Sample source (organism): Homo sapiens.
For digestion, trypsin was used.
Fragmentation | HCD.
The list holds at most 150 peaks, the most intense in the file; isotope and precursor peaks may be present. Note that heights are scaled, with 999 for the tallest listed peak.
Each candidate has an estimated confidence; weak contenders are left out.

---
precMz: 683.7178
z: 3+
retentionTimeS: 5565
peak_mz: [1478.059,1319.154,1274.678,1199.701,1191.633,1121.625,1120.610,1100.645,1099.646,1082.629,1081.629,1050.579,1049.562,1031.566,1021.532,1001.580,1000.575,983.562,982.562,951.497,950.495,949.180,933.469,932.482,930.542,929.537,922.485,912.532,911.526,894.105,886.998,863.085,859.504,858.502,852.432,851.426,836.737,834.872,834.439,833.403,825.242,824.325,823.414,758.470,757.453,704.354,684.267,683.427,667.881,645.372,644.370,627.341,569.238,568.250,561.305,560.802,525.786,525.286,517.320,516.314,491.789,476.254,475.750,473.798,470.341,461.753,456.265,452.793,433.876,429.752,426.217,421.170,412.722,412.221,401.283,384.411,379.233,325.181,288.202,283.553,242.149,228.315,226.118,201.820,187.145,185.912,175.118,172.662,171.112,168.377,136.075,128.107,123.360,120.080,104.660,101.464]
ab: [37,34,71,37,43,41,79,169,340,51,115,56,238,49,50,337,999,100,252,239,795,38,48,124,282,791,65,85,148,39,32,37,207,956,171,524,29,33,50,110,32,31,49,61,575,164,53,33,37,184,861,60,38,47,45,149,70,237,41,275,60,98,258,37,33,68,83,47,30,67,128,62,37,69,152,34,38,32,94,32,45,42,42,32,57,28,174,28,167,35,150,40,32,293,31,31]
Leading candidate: [Acetyl]-LKQEYFVVAATLQDIIR (99%)
Mods: acetylation on the N-terminus | Calculated mass: 2048.1306 Da | Precursor error: +0.5 ppm | Intensity explained: 86% | Cleavages seen: 12 of 16 | Stretches of unproven order: L1-Y5
Labelled peaks:
120.080: F immonium
128.107: a1+
136.075: Y immonium
171.112: int. VA
175.118: y1+
242.149: int. LQ
288.202: y2+
379.233: y6++
401.283: y3+
421.170: int. QEY
426.217: b6++
429.752: y7++
456.265: y8-H2O++
475.750: b7++
476.254: b7++ 13C
491.789: y9-H2O++
516.314: y4+
517.320: y4+ 13C
525.286: b8++
525.786: b8++ 13C
560.802: b9++
561.305: b9++ 13C
627.341: y5-NH3+
644.370: y5+
645.372: y5+ 13C
704.354: b5+
757.453: y6+
851.426: b6+
852.432: b6+ 13C
858.502: y7+
859.504: y7+ 13C
911.526: y8-H2O+
912.532: y8-H2O+ 13C
929.537: y8+
930.542: y8+ 13C
932.482: b7-H2O+
933.469: b7-NH3+
950.495: b7+
951.497: b7+ 13C
982.562: y9-H2O+
983.562: y9-H2O+ 13C
1000.575: y9+
1001.580: y9+ 13C
1049.562: b8+
1081.629: y10-H2O+
1082.629: y10-H2O+ 13C
1099.646: y10+
1100.645: y10+ 13C
1191.633: b10+
1274.678: b11-H2O+